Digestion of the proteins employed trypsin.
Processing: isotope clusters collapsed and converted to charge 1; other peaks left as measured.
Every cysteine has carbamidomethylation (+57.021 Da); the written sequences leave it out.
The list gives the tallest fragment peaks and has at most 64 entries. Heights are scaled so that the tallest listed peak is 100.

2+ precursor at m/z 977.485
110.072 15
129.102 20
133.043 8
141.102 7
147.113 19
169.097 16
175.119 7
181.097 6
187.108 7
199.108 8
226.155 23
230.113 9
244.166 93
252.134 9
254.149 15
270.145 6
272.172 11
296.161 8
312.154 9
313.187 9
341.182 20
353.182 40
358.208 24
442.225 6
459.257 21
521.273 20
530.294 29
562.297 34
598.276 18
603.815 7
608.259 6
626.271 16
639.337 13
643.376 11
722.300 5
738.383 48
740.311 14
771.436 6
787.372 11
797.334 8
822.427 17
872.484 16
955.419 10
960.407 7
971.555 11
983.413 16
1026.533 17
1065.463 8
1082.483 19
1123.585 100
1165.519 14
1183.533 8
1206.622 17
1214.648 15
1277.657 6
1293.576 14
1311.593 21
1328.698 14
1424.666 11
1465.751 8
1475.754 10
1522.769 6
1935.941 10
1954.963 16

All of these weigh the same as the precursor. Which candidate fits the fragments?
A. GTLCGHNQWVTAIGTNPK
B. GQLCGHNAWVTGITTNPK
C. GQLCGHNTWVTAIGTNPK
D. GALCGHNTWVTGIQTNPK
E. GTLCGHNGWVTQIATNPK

Result: E, GTLCGHNGWVTQIATNPK. Matching b and y ions: 10 for A, 4 for B, 4 for C, 4 for D and 21 for E.

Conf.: confident
Fragment ions:
H immonium: 110.072
y1-H2O: 129.102
C(cam) immonium: 133.043
y1: 147.113
y2-H2O: 226.155
internal TQ: 230.113
y2: 244.166
b3-H2O: 254.149
internal QIA: 313.187
y3-NH3: 341.182
y3: 358.208
y4-NH3: 442.225
y4: 459.257
y5: 530.294
a6: 598.276
b6-H2O: 608.259
b6: 626.271
y6: 643.376
b7-H2O: 722.300
b7: 740.311
y7: 771.436
b8: 797.334
y8: 872.484
a9: 955.419
y9: 971.555
b9: 983.413
b10-NH3: 1065.463
b10: 1082.483
b11-H2O: 1165.519
b11: 1183.533
y11: 1214.648
b12-H2O: 1293.576
b12: 1311.593
y12: 1328.698
b13: 1424.666
y13: 1465.751
y14: 1522.769